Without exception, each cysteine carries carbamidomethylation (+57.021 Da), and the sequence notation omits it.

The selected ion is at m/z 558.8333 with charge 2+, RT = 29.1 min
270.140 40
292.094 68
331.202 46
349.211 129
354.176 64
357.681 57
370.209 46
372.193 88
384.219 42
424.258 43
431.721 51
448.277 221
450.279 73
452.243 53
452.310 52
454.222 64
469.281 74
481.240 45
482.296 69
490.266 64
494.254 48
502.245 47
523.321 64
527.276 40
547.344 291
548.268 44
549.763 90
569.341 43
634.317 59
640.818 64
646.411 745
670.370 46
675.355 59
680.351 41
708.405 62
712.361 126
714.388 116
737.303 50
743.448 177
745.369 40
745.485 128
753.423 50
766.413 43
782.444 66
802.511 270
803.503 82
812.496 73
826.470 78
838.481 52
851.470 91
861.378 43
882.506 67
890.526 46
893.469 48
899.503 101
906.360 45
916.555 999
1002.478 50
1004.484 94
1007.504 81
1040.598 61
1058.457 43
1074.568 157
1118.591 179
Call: SLNGVVVVTTK, 99%
Modifications: none; Molecular formula: C49H89N13O16; Share of listed intensity explained: 48%; Backbone bonds with an ion: 7 of 10
Interpreted peaks:
349.211: y3
448.277: y4
547.344: y5
646.411: y6
745.485: y7
802.511: y8
916.555: y9
372.193: b4
331.202: y3-H2O
899.503: y9-NH3
354.176: b4-H2O
454.222: b5-NH3
370.209: NGVV internal

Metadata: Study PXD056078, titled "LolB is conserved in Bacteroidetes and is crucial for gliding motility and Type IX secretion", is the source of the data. The sample was taken from Flavobacterium johnsoniae. The sample was digested using trypsin. MS used: timsTOF Pro.